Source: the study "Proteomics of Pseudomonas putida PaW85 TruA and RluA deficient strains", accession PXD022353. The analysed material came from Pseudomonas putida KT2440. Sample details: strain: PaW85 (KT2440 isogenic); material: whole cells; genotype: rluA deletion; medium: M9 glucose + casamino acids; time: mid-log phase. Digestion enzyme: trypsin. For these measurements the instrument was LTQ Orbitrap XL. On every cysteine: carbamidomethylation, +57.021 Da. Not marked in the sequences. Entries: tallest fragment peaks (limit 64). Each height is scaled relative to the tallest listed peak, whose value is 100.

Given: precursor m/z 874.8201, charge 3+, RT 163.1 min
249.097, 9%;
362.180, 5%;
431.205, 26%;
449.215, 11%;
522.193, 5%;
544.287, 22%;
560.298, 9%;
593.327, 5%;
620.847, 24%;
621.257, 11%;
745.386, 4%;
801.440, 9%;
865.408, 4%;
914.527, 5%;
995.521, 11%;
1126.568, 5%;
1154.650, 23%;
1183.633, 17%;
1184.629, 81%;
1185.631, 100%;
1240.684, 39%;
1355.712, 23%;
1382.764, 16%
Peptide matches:
1) KIAIVTTGGAGGQIDPTQIQIADLNK - 0.30
2) KLAIVTTGGAGGQIDPTQIQIADLNK - 0.30
Precursor neutral mass: 2621.438 Da
Annotated peaks (first sequence): y11 = 1240.68, y11^2 = 620.85, y12 = 1355.71, b13 = 1154.65, b15 = 1382.76, y5 = 560.30, y7 = 801.44, y8 = 914.53